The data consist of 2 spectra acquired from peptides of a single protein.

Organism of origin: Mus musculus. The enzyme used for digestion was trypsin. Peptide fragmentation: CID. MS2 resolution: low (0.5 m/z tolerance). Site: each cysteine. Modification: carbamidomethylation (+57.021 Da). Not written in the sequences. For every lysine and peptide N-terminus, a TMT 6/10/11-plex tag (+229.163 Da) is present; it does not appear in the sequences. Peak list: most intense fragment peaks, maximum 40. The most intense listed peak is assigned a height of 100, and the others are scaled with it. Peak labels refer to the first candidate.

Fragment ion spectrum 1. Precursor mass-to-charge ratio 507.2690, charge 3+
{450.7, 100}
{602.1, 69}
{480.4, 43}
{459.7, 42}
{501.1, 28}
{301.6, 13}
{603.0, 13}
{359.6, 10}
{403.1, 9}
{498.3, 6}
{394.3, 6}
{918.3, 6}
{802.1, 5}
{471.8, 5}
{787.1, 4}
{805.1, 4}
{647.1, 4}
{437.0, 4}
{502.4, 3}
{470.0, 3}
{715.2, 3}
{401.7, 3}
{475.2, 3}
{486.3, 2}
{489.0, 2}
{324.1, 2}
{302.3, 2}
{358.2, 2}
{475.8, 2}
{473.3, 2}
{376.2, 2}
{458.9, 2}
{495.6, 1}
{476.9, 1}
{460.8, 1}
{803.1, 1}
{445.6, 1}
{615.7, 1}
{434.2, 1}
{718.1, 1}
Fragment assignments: 602.1 (y5); 301.6 (y5 2+); 715.2 (y6 +L); 802.1 (y7 +S); 401.7 (y7 2+); 437.0 (y8 2+ +A); 647.1 (b5); 359.6 (b6 2+ +A); 805.1 (b7 +S); 403.1 (b7 2+); 918.3 (b8 +L); 459.7 (b8 2+); 787.1 (b7-H2O); 450.7 (b8-H2O 2+); 501.1 (parent-H2O 3+); 603.0 (y5 13C); 803.1 (y7 13C)
Putative peptide: SSGSVASLPQSDR
Chance of being right: 99%

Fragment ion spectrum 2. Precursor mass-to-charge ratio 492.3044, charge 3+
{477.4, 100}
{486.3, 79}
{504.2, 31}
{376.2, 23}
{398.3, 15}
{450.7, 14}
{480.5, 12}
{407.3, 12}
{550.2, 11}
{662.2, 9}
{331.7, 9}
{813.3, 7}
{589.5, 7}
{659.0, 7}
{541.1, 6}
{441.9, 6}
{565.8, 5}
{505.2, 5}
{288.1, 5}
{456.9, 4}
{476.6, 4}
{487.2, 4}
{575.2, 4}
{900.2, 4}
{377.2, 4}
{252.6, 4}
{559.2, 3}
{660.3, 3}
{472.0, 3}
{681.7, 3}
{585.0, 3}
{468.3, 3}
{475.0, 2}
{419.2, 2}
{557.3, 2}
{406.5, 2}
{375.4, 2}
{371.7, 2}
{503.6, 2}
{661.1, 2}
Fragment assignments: 376.2 (y1 +K); 504.2 (y2 +Q); 252.6 (y2 2+); 575.2 (y3 +A); 288.1 (y3 2+); 662.2 (y4 +S); 331.7 (y4 2+); 813.3 (b6); 407.3 (b6 2+); 900.2 (b7 +S); 450.7 (b7 2+); 550.2 (b9 2+ +AQ); 557.3 (y3-H2O); 398.3 (b6-H2O 2+); 477.4 (b8-H2O 2+); 377.2 (y1 13C); 505.2 (y2 13C)
Putative peptide: VLVNSASAQK
Chance of being right: 99%

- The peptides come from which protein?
  CLIP-associating protein 2 (Clasp2, Q8BRT1).

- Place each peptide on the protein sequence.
  SSGSVASLPQSDR (316-328), VLVNSASAQK (489-498).

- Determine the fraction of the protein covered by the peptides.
  2% (23 of 1286 residues).